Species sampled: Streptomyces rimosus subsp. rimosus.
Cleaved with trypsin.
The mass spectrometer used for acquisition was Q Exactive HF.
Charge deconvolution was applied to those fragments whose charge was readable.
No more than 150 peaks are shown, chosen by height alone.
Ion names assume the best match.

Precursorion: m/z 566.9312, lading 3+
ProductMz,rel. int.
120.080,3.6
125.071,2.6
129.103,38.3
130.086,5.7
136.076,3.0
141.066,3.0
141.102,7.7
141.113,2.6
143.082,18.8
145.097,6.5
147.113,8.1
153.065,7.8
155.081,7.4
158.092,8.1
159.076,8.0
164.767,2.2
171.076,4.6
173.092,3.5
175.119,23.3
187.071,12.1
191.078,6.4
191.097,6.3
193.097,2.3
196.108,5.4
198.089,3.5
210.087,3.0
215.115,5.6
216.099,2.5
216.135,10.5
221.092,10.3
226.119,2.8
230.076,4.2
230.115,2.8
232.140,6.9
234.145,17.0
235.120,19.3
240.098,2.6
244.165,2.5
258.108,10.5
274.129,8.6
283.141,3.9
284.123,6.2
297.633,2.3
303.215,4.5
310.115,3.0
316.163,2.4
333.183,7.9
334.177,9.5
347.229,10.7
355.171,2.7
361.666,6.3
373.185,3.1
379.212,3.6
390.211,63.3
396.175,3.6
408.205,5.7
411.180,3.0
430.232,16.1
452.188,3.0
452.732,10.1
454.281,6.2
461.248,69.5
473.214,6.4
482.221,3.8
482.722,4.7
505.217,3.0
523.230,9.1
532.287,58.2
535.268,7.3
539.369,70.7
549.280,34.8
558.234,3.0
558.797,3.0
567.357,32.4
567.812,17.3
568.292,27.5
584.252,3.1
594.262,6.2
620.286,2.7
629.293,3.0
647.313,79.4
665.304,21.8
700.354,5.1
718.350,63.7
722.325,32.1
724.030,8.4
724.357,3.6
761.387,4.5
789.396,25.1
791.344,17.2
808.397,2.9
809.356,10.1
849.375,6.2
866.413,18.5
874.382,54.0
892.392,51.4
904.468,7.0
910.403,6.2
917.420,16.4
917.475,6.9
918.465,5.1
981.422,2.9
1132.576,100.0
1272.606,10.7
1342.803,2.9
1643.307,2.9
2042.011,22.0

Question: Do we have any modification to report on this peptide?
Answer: Nope.

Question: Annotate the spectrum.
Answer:
125.071  b2-H2O
141.066  internal GT-H2O
143.082  b2
145.097  internal TA-CO
155.081  internal TA-H2O
158.092  y1-NH3
159.076  internal GT
173.092  internal TA
175.119  y1
187.071  internal DA
196.108  b3-H2O
198.089  internal AGS-H2O
215.115  y2-NH3
216.099  internal AGS
230.115  internal AGT
232.140  y2
258.108  internal DAA
297.633  b7²⁺
310.115  internal GHD
316.163  y3-NH3
361.666  b9²⁺
373.185  y4-NH3
390.211  y4
396.175  b10-H2O²⁺
408.205  b5
461.248  y5
482.221  b12-H2O²⁺
505.217  b6-H2O
523.230  b6
532.287  y6
584.252  b14²⁺
594.262  b7
629.293  y7-H2O
647.313  y7
665.304  b8
718.350  y8
722.325  b9
789.396  y9
791.344  b10-H2O
809.356  b10
892.392  b11-H2O
910.403  b11

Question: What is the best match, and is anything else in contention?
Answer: AAAGHDAAGSTAADAAGTGR
How sure: near certain
Alternatives: none close

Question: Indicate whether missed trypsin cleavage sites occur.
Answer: Missed cleavages: none.